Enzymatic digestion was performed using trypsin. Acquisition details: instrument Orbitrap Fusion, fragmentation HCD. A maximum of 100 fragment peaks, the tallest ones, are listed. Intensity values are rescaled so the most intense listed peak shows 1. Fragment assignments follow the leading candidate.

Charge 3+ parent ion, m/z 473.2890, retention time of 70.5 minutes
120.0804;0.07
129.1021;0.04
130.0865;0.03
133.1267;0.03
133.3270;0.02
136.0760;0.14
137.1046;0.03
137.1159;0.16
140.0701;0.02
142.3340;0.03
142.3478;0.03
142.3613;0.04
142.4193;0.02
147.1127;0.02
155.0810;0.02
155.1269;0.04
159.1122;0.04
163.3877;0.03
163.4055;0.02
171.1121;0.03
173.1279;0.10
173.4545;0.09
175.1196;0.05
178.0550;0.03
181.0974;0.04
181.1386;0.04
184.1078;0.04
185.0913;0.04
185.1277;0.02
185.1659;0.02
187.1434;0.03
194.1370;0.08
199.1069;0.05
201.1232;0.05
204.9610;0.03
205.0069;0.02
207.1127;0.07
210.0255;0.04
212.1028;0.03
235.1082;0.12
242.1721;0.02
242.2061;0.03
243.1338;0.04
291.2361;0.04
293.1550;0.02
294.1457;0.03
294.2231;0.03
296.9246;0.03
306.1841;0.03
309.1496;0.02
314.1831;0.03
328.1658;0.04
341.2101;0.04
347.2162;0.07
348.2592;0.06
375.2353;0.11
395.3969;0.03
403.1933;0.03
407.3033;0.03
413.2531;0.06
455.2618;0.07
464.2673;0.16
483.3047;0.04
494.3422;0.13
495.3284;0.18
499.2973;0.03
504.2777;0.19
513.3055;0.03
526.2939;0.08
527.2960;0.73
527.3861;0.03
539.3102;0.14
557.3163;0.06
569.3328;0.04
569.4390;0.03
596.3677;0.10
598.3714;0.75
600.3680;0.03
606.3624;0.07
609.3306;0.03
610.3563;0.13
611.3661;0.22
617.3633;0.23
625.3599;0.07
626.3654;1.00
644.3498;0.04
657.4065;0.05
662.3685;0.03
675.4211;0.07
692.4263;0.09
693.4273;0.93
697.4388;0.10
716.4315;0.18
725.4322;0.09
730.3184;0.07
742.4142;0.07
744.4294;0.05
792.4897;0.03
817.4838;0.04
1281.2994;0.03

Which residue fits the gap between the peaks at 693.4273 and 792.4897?
Here the gap is 99.0624, a match for valine (V) with its residue mass of 99.0684.

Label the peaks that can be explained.
120.0804 = F immonium, 137.1159 = y1-H2O, 155.1269 = y1, 171.1121 = PT-CO internal, 181.0974 = PT-H2O internal, 194.1370 = GK(+8) internal, 199.1069 = PT internal, 291.2361 = y2, 314.1831 = b2, 347.2162 = y6++, 348.2592 = y3, 413.2531 = b3, 495.3284 = y4, 499.2973 = a4, 527.2960 = b4, 539.3102 = PTFGK(+8) internal, 596.3677 = y5, 598.3714 = a5, 609.3306 = b5-NH3, 617.3633 = y11-H2O++, 626.3654 = b5, 675.4211 = y6-H2O, 693.4273 = y6, 697.4388 = a6, 725.4322 = b6, 792.4897 = y7

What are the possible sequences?
R(+10)FVNVVPTFGK(+8)K(+8) - secure, 99%

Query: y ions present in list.
y1, y2, y3, y4, y5, y6 and y7.

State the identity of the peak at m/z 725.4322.
The identity of the m/z 725.4322 peak is b6: the first 6 residues (RFVNVV), charge 1+.

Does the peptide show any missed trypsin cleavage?
No.

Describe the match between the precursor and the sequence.
A theoretical m/z of 473.2890 puts the error at 0.0 ppm.